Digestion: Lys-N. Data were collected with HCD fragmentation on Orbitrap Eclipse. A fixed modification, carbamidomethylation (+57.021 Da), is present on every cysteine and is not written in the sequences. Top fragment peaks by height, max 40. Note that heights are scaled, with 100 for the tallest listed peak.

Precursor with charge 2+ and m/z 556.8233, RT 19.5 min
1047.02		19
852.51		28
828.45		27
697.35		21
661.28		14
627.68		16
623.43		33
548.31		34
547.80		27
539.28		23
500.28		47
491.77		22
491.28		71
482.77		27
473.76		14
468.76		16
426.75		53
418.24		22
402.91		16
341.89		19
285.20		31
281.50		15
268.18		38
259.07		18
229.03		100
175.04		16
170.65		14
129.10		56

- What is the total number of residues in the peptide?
  Residues: 9.

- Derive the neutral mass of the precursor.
  1111.632 Da, obtained as 2 × (m/z − 1.00728).

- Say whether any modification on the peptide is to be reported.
  Nope.

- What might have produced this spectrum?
  KRPLKNDEL, probability 0.98

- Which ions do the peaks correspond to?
  491.28 b8++; 426.75 b7++; 268.18 b2-NH3; 548.31 parent-NH3++; 623.43 b5; 285.20 b2; 852.51 b7; 828.45 y7; 482.77 b8-NH3++; 418.24 b7-NH3++